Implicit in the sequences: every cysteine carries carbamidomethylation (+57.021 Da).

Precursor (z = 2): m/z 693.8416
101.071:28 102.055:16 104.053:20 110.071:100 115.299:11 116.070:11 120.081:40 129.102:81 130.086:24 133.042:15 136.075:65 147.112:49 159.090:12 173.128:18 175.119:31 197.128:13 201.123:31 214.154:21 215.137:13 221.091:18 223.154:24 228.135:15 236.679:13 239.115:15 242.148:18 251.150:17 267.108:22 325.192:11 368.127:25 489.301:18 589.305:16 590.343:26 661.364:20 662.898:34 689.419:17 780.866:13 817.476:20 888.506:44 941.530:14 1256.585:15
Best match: YGM[+15.9949]MAQVTQTLK
Confidence: 85%
Alternative assignments: YGMM[+15.9949]AQVTQTLK (15%)
Mods: oxidation on M3
Precursor error: +0.2 ppm
Share of listed intensity explained: 43%
Bond coverage: 8 of 11
Identified fragments (best match): 101.07 Imm-Q, 104.05 Imm-M, 129.10 y1-H2O, 130.09 y1-NH3, 136.08 Imm-Y, 147.11 y1, 221.09 b2, 368.13 b3, 489.30 y4, 590.34 y5, 689.42 y6, 817.48 y7, 888.51 y8

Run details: Biological source: Homo sapiens. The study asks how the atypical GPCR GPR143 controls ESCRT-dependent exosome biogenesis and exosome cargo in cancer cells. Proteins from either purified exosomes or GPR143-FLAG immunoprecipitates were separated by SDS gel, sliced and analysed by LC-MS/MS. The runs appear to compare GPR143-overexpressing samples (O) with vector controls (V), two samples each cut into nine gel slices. Which instrument? Q Exactive.